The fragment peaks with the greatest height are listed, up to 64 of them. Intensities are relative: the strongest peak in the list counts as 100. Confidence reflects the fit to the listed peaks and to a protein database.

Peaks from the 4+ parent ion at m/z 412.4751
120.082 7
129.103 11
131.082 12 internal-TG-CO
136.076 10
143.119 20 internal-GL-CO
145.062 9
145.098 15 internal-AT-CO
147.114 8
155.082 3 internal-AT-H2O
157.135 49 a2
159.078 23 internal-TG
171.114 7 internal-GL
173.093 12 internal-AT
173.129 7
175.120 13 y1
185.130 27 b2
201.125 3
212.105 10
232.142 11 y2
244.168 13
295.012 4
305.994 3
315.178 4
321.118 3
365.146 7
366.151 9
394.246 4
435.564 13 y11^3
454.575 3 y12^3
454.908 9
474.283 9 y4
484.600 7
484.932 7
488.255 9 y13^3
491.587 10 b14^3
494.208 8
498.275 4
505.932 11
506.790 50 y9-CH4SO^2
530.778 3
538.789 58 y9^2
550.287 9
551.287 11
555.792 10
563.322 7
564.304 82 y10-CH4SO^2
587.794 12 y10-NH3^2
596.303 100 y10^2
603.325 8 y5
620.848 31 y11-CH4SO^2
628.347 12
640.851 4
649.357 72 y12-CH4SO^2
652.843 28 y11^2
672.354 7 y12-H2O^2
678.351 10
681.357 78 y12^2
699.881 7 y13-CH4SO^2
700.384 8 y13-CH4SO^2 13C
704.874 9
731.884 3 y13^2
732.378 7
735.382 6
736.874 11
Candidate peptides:
- LATGLDGM[Oxidation]RIENKGR	99%
Molecular formula: C67H119N23O23S | Bonds covered: 9 of 14 | Order not fixed by the main ion series: L1-A2, G7-I10, N12-K13

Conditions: The analysed material came from Homo sapiens. Digestion was done with trypsin. The peptide ions were fragmented by HCD.